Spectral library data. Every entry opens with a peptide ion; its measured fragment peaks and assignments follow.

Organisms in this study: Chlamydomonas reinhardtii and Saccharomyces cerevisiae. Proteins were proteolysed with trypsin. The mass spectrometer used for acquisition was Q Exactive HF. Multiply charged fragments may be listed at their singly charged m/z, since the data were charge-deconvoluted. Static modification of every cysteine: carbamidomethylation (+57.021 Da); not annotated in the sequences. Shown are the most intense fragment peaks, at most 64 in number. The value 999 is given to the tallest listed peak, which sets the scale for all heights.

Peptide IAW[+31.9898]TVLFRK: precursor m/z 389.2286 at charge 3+
84.081 [79] "K-NH3 immonium"
85.011 [367]
85.065 [150]
86.097 [999] "L/I immonium"
87.027 [37]
92.017 [39]
97.065 [38]
101.006 [39]
103.022 [240]
103.039 [66]
115.076 [75]
117.037 [38]
118.999 [94]
119.051 [48]
120.081 [111] "F immonium"
122.081 [117]
123.081 [62]
123.117 [48]
129.102 [106] "y1-H2O"
130.086 [42] "y1-NH3"
134.993 [489]
136.076 [152]
139.076 [42]
146.060 [64]
147.113 [64] "y1"
151.076 [42]
153.004 [40]
155.082 [52]
157.134 [62] "a2"
161.009 [109]
166.966 [42]
169.086 [154]
170.118 [75]
173.129 [48]
174.055 [408]
175.119 [65]
185.130 [42] "b2"
191.082 [43]
202.051 [44]
205.035 [185]
205.121 [48]
212.128 [194]
223.064 [45]
237.008 [119]
262.118 [43]
268.191 [41]
271.136 [51]
290.114 [154]
299.061 [40]
303.214 [71] "y2"
318.145 [69]
320.125 [44]
322.188 [74]
329.160 [39]
357.032 [89]
373.151 [65]
435.272 [109]
444.228 [38]
450.282 [221] "y3"
563.367 [461] "y4"
635.390 [60]
662.435 [199] "y5"
763.482 [432] "y6"
1052.588 [110] "y8"
Conf.: fairly confident, 90%

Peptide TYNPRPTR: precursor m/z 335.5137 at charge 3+
70.066 [77] "P immonium"
74.061 [313] "a1"
84.045 [198]
84.081 [31]
86.097 [52]
87.056 [38] "N immonium"
101.071 [65]
102.056 [32]
112.087 [63] "R-NH3 immonium"
113.071 [35]
120.081 [50]
122.081 [43]
129.102 [43]
136.076 [375] "Y immonium"
140.082 [16]
143.082 [23]
158.093 [24] "y1-NH3"
174.092 [27]
175.119 [210] "y1"
176.107 [14]
192.102 [67]
193.097 [42]
195.077 [15]
200.055 [35]
202.087 [29]
211.119 [28]
212.140 [14]
219.113 [48]
228.146 [23]
233.092 [53]
237.123 [573] "a2"
246.156 [19]
247.110 [14] "b2-H2O"
254.161 [36] "int. PR"
261.086 [25]
262.151 [21]
265.119 [38] "b2"
275.115 [23]
278.113 [44] "int. YN"
284.171 [15]
289.038 [22]
348.699 [18]
351.179 [13]
353.684 [18]
356.193 [37] "y3-NH3"
368.204 [15] "int. NPR"
373.219 [271] "y3"
376.197 [27]
430.234 [25]
443.734 [23] "y7-NH3(2+)"
468.222 [13]
470.273 [29]
504.256 [13]
529.319 [27] "y4"
531.265 [14] "int. YNPR"
566.321 [25]
584.329 [21]
609.346 [293] "y5-NH3"
626.373 [475] "y5"
647.327 [36]
689.338 [74]
723.389 [364] "y6-NH3"
740.415 [896] "y6"
903.479 [999] "y7"
Conf.: confident, 99%

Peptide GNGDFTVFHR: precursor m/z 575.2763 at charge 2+
84.045 [104]
84.081 [216]
86.097 [736]
101.071 [156]
105.066 [135]
110.072 [132] "H immonium"
120.081 [814] "F immonium"
127.051 [227]
129.102 [461]
130.087 [106]
132.102 [114]
133.043 [109]
136.076 [162]
140.107 [293]
142.061 [195]
143.118 [403]
147.113 [185]
155.045 [189] "b2-NH3"
169.134 [451]
171.113 [999]
171.149 [289]
172.072 [390] "b2"
173.129 [176]
175.119 [955] "y1"
197.129 [470]
199.144 [143]
201.123 [100]
204.135 [219]
212.067 [115] "b3-NH3"
225.160 [249]
228.098 [129]
232.075 [104]
243.147 [115]
252.062 [95]
255.109 [262]
258.142 [101]
270.181 [720]
295.150 [109] "y2-NH3"
303.203 [220]
311.171 [148]
312.178 [316] "y2"
319.109 [117]
327.091 [187] "b4-NH3"
341.219 [136]
356.193 [530]
428.153 [142]
459.246 [855] "y3"
468.259 [109]
475.250 [213]
485.285 [528]
558.317 [540] "y4"
659.364 [785] "y5"
689.370 [92]
711.330 [406]
782.367 [587]
806.431 [586] "y6"
847.432 [127]
881.434 [277]
919.441 [141]
921.460 [150] "y7"
978.476 [241] "y8"
980.498 [101]
1131.510 [227]
1150.529 [950]
Conf.: confident, 99%

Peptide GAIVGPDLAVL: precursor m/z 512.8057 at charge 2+
72.081 [552] "V immonium"
86.097 [999] "L/I immonium"
101.071 [31] "a2"
102.092 [20]
129.066 [39] "b2"
132.102 [475] "y1"
143.118 [53] "int. AV-CO"
171.113 [38] "int. AV"
185.129 [32] "int. AI"
185.165 [33]
197.129 [53]
213.087 [97] "int. PD"
214.155 [51] "a3"
230.114 [36]
231.170 [184] "y2"
239.176 [20]
242.150 [449] "b3"
270.108 [170] "int. GPD"
271.176 [20]
284.195 [40] "y3-H2O"
285.156 [38]
287.135 [26]
299.172 [41]
313.224 [45] "a4"
326.171 [97] "int. PDL"
341.146 [35]
341.218 [77] "b4"
355.197 [87]
369.174 [82] "int. VGPD"
370.248 [24] "a5"
383.193 [83] "int. GPDL"
394.210 [43]
397.207 [89] "int. PDLA"
398.241 [29] "b5"
412.256 [30]
422.204 [111]
426.234 [94]
436.222 [24]
437.238 [44]
454.223 [119]
455.239 [23]
464.253 [39]
468.281 [28]
482.260 [63]
496.277 [35] "int. PDLAV"
507.293 [21]
508.277 [65]
525.304 [94]
535.288 [70]
553.297 [156]
582.288 [27]
592.311 [21] "b7-H2O"
595.344 [29]
610.320 [54] "b7"
624.355 [25]
652.369 [19]
653.364 [30]
663.346 [28]
666.381 [42] "y7-H2O"
681.355 [65]
695.377 [36]
723.405 [50] "b8"
776.430 [31] "b9-H2O"
794.439 [48] "b9"
Conf.: confident, 99%

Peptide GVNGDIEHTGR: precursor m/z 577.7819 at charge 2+
84.045 [58] "E-H2O immonium"
84.081 [192]
86.097 [134] "L/I immonium"
87.056 [62] "N immonium"
101.071 [97]
102.055 [38] "E immonium"
103.039 [47]
110.072 [131] "H immonium"
129.066 [64]
129.102 [999] "a2"
130.087 [117]
136.076 [35]
147.113 [261]
157.097 [146] "b2"
171.113 [42]
172.072 [84] "int. NG"
175.119 [155] "y1"
186.088 [65]
201.123 [124]
216.135 [43]
223.382 [77]
232.140 [74] "y2"
233.129 [93]
240.134 [39]
246.181 [106]
257.162 [50]
258.146 [104]
261.124 [155]
271.140 [40] "b3"
275.173 [41]
287.099 [81] "int. NGD"
317.218 [180]
332.160 [496]
333.191 [49] "y3"
355.069 [37]
403.235 [192]
419.204 [35]
431.229 [163]
442.714 [48] "y8(2+)"
470.248 [206] "y4"
480.283 [73]
482.221 [34]
482.715 [55]
534.225 [68]
539.242 [40] "b6-NH3"
546.246 [59]
599.289 [255] "y5"
712.374 [194] "y6"
739.318 [67]
750.307 [40]
807.367 [36]
810.359 [47]
821.377 [96]
827.397 [66] "y7"
884.420 [179] "y8"
897.390 [51]
981.433 [56]
981.440 [76] "y9-NH3"
998.463 [428] "y9"
1001.457 [39]
1062.487 [50]
1109.490 [114]
1118.515 [98]
1136.529 [91]
Conf.: confident, 99%